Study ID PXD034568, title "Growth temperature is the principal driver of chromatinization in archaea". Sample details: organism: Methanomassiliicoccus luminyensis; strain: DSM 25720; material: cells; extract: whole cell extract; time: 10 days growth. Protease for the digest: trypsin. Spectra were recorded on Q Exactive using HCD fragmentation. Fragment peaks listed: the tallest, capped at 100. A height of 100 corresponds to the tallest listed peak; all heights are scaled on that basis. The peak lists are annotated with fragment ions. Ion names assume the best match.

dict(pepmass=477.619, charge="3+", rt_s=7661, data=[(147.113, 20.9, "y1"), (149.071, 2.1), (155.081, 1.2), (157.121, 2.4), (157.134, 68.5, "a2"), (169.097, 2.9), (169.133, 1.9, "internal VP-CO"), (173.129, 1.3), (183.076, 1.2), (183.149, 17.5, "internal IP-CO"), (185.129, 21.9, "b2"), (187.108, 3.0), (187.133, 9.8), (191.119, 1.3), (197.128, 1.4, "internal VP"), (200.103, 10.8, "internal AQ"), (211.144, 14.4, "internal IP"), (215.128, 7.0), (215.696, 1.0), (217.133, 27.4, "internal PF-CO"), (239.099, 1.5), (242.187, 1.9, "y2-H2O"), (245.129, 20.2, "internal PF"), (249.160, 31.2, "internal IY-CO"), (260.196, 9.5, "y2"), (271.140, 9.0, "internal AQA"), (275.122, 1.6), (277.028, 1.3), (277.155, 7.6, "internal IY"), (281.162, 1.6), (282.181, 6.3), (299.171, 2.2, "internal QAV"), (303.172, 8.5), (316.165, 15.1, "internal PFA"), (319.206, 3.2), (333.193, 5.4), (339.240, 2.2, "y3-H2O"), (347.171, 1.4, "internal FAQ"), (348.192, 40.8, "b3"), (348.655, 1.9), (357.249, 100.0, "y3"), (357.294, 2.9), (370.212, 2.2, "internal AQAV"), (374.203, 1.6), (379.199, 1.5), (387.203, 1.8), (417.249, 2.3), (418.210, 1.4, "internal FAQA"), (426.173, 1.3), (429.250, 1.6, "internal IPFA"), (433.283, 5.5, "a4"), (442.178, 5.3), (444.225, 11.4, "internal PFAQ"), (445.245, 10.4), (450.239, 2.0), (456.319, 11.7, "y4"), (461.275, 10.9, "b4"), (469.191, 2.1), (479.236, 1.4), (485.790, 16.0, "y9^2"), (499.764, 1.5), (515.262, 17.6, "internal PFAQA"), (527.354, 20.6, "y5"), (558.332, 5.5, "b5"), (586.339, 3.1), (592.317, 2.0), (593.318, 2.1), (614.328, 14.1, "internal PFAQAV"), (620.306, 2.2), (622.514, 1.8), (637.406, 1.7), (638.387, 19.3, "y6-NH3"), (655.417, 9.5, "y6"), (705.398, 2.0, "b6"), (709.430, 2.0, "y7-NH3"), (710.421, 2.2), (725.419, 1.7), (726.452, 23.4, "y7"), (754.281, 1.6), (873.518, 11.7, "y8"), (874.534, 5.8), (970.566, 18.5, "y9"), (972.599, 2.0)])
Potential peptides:
1. AIYIPFAQAVPLK (prob. 0.99)
PTMs: none; Chemical formula: C71H111N15O16; Bonds covered: 11 of 12; Order not fixed by the main ion series: A1-I2